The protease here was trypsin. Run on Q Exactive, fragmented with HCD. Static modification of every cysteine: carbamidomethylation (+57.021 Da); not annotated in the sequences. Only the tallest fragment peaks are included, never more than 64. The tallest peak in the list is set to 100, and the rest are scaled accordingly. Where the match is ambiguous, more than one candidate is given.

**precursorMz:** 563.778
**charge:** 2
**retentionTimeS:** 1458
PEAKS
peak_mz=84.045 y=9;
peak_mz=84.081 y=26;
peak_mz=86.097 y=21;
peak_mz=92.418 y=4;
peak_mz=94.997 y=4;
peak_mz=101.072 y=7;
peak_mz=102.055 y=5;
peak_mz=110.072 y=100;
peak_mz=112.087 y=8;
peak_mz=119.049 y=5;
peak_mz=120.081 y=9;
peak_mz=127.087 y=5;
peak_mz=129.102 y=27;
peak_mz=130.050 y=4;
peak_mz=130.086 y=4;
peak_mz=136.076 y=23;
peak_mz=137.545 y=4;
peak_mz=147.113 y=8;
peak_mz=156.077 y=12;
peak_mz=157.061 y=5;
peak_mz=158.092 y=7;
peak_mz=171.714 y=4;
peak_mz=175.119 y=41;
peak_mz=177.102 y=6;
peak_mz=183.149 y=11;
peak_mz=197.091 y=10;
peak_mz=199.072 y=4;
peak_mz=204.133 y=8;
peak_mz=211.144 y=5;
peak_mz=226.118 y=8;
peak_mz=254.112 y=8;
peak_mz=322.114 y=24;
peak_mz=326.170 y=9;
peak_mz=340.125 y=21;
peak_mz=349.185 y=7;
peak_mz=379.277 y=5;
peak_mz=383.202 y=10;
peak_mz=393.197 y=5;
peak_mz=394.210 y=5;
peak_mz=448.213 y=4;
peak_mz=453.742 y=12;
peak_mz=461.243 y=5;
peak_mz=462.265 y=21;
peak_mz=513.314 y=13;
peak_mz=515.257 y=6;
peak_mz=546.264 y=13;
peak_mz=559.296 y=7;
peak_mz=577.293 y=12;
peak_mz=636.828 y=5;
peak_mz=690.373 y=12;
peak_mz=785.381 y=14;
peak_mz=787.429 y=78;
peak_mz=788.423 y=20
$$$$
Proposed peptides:
1. SDHPIDISSR - firm, 99%
Modifications: none; Calculated monoisotopic mass: 1125.5415 Da; Bonds covered: 6 of 9; Neutral mass: 1125.541 Da; Order taken from the database: S1-H3
Matched peaks:
86.097,immonium L/I
110.072,immonium H
112.087,immonium R-NH3
158.092,y1-NH3
175.119,y1
183.149,internal PI-CO
211.144,internal PI
322.114,b3-H2O
326.170,internal PID
340.125,b3
349.185,y3
453.742,y8-H2O(2+)
462.265,y4
577.293,y5
690.373,y6
787.429,y7